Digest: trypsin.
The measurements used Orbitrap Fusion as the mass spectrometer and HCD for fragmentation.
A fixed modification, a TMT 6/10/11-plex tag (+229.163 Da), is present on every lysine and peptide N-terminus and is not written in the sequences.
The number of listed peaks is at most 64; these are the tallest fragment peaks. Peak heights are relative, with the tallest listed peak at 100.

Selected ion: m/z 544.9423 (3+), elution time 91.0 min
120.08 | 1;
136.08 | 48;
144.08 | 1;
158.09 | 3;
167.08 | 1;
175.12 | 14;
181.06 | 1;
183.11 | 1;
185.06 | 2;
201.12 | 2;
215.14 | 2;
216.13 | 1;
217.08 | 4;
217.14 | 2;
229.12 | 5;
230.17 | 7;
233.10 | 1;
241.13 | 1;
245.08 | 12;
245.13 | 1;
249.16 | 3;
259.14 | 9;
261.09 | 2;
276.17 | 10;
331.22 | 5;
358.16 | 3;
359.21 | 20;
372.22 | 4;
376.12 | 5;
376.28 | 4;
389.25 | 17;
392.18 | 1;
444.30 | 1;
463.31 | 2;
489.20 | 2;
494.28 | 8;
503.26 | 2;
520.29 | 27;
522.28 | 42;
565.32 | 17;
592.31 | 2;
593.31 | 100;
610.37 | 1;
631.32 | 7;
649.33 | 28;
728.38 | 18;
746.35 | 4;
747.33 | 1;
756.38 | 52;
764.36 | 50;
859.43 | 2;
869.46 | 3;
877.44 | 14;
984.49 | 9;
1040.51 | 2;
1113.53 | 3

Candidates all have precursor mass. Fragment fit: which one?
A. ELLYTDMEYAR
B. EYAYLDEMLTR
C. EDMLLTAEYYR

Choice B (EYAYLDEMLTR).

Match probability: 99%
Matched peaks:
imm. Y 136.08
y1-NH3 158.09
y1 175.12
internal LD-CO 201.12
internal LT 215.14
internal DE-CO 217.08
internal ML-CO 217.14
internal LD 229.12
tag ion 230.17
internal EM-CO 233.10
internal DE 245.08
internal ML 245.13
y2-NH3 259.14
internal EM 261.09
y2 276.17
a1 331.22
internal LDE 358.16
b1 359.21
y3-NH3 372.22
internal DEM 376.12
y3 389.25
internal YLD 392.18
internal LDEM 489.20
a2 494.28
y4-NH3 503.26
y4 520.29
b2 522.28
a3 565.32
b3 593.31
y5-H2O 631.32
y5 649.33
a4 728.38
y6-H2O 746.35
y6-NH3 747.33
b4 756.38
y6 764.36
y7-H2O 859.43
b5 869.46
y7 877.44
b6 984.49
y8 1040.51
b7 1113.53